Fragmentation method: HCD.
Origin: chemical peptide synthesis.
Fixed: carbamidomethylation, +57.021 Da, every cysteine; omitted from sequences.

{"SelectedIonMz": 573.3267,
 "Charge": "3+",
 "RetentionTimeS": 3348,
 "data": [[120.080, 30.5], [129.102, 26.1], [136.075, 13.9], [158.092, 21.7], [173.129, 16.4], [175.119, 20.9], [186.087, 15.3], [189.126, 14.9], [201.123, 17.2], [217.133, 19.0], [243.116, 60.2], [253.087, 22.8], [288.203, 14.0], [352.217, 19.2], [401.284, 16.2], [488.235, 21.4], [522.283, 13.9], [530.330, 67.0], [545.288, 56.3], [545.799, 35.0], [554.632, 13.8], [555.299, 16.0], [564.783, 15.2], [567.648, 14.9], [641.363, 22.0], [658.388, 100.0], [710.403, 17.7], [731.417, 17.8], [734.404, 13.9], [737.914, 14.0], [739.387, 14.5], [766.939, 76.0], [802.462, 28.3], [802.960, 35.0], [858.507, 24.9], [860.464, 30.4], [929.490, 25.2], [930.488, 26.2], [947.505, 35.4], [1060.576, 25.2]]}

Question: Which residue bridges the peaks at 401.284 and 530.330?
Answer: With a residue mass of 129.043, glutamate (E) matches the gap of 129.046.

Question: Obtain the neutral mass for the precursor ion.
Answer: Mass (neutral) 1716.958 Da, computed as (m/z − 1.00728) × 3.

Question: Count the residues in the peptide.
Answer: Residues: 14.

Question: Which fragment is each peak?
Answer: [(175.119, "y1"), (288.203, "y2"), (401.284, "y3"), (530.330, "y4"), (658.388, "y5"), (858.507, "y7"), (710.403, "y11²⁺"), (766.939, "y12²⁺"), (802.462, "y13²⁺"), (186.087, "b2"), (731.417, "b6"), (860.464, "b7"), (947.505, "b8"), (1060.576, "b9"), (641.363, "y5-NH3"), (929.490, "b8-H2O"), (522.283, "b9-NH3²⁺"), (158.092, "a2"), (567.648, "precursor-NH3³⁺"), (173.129, "int SL-CO"), (201.123, "int SL"), (136.075, "Y immonium"), (802.960, "y13²⁺ 13C"), (930.488, "b8-H2O 13C")]

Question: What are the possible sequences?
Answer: NAIRYIESLQELLR [secure]

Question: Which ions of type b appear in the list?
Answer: b2, b6, b7, b8 and b9.